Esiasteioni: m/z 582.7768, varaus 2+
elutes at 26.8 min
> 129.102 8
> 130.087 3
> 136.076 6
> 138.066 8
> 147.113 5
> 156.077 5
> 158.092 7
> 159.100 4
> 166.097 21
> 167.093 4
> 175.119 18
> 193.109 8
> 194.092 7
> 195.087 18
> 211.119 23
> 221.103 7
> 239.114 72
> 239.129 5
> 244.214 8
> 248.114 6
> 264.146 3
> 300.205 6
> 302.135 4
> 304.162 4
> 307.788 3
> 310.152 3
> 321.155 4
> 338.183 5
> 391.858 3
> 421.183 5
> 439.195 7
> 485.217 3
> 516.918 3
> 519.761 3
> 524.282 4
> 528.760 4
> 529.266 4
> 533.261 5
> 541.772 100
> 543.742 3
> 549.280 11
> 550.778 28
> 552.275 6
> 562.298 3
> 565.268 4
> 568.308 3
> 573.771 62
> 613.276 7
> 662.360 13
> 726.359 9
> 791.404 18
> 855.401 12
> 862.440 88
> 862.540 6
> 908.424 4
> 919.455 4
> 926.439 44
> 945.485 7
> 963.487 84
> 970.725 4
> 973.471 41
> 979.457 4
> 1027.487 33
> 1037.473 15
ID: HTAEIQM[Oxidation]YR
Estimated confidence: firm, 99%
Mass error: -0.3 ppm; Intensity explained: 63%; Bonds covered: 8 of 8; Neutral mass: 1163.539 Da; Order not fixed by the main ion series: none
Ion assignments:
* 136.08 = imm. Y
* 158.09 = y1-NH3
* 175.12 = y1
* 211.12 = a2
* 221.10 = b2-H2O
* 239.11 = b2
* 302.14 = int(TAE)
* 310.15 = b3
* 321.16 = y2-NH3
* 338.18 = y2
* 421.18 = b4-H2O
* 439.20 = b4
* 485.22 = y3
* 524.28 = a5
* 549.28 = y4-CH4SO
* 550.78 = prec-CH4SO(2+)
* 552.28 = b5
* 573.77 = prec-H2O(2+)
* 613.28 = y4
* 662.36 = y5-CH4SO
* 726.36 = y5
* 791.40 = y6-CH4SO
* 855.40 = y6
* 862.44 = y7-CH4SO
* 908.42 = y7-H2O
* 926.44 = y7
* 963.49 = y8-CH4SO
* 1027.49 = y8

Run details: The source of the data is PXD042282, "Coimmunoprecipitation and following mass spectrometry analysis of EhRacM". Species of origin: Entamoeba histolytica HM-1:IMSS. Proteolytic enzyme: trypsin. Acquired on Orbitrap Fusion Lumos.